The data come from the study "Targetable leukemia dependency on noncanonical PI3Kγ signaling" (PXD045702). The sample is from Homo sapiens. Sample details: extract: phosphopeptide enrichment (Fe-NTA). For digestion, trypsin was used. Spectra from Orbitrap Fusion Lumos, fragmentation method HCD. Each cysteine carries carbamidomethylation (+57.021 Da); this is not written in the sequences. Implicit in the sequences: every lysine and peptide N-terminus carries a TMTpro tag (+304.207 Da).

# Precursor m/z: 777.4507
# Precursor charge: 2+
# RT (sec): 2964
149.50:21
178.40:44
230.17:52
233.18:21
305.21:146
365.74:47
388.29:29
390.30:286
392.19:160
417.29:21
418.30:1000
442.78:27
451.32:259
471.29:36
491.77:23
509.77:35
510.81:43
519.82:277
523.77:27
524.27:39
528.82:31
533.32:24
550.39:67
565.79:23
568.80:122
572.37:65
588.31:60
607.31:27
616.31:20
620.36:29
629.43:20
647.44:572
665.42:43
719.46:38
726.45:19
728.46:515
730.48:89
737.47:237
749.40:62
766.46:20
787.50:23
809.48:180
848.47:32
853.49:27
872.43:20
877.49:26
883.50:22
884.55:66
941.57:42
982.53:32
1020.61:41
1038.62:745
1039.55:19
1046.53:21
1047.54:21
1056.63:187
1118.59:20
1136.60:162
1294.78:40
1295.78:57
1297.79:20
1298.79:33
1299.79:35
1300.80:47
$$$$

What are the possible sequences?
IPGPGT(ph)PVK (very strong, 99%)

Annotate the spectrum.
* 451.32 = y1
* 550.39 = y2
* 647.44 = y3
* 982.53 = y6
* 491.77 = y6(2+)
* 1039.55 = y7
* 1136.60 = y8
* 568.80 = y8(2+)
* 418.30 = b1
* 572.37 = b3
* 726.45 = b5
* 629.43 = y3-H2O
* 730.48 = y4-H3PO4
* 365.74 = y4-H3PO4(2+)
* 787.50 = y5-H3PO4
* 884.55 = y6-H3PO4
* 442.78 = y6-H3PO4(2+)
* 941.57 = y7-H3PO4
* 471.29 = y7-H3PO4(2+)
* 1038.62 = y8-H3PO4
* 1118.59 = y8-H2O
* 519.82 = y8-H3PO4(2+)
* 809.48 = b6-H3PO4
* 390.30 = a1
* 728.46 = p-H3PO4(2+)
* 305.21 = cleaved tag

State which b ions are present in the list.
b1, b3 and b5.

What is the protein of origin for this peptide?
Signaling threshold-regulating transmembrane adapter 1 (SIT1, Q9Y3P8), residues 139 to 147.